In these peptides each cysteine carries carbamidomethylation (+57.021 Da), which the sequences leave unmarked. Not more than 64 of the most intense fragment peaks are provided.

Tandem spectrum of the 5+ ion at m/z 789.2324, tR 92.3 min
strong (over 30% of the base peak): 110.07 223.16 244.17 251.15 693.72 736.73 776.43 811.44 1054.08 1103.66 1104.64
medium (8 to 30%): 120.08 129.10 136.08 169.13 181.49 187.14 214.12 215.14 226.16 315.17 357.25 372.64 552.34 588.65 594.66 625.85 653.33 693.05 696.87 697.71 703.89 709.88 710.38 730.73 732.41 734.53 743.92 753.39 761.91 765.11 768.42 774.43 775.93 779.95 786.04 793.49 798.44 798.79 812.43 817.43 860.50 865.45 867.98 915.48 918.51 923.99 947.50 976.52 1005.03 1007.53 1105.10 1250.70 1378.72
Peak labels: 110.07: imm. H | 120.08: imm. F | 129.10: y(1)-H2O | 187.14: TI-CO internal | 214.12: NV internal | 215.14: TI internal | 223.16: a(2) | 226.16: y(2)-H2O | 244.17: y(2) | 251.15: b(2) | 315.17: GGVT internal | 357.25: y(3) | 552.34: y(10)++ | 625.85: y(11)++ | 653.33: b(11)++ | 703.89: y(13)++ | 709.88: b(12)++ | 710.38: b(12)++ iso1 | 732.41: y(14)++ | 736.73: b(20)+++ | 743.92: y(15)-CH4SO++ | 753.39: b(13)++ | 774.43: b(21)+++ | 775.93: y(15)++ | 776.43: p-CH4SO^5 | 793.49: y(7) | 811.44: y(16)++ | 817.43: b(14)++ | 867.98: y(17)++ | 918.51: y(18)++ | 947.50: b(16)++ | 1054.08: b(19)++ | 1103.66: y(10) | 1250.70: y(11)
Match: HIQLAVRNDEELSKFLGGVTIASGGVM(ox)PNVHSVLLPK
Assignment confidence: strong
Mods: oxidation on M27; Elemental formula: C175H289N49O52S; Calculated monoisotopic mass: 3941.1197 Da; Precursor error: +1.5 ppm; Explained intensity: 66%; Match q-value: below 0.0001; Taxon: Toxoplasma gondii; Observed mass: 3941.126 Da; Stretches of unproven order: H1-I2, Q3-E11, F15-L16, G17-V19, G25-V26, P28-V30, H31-L34, P36-K37

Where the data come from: The origin of the sample is Toxoplasma gondii ME49. Conditions of this sample: strain: ME49; extract: in-gel tryptic digest. The protease here was trypsin. MS instrument: Orbitrap Eclipse.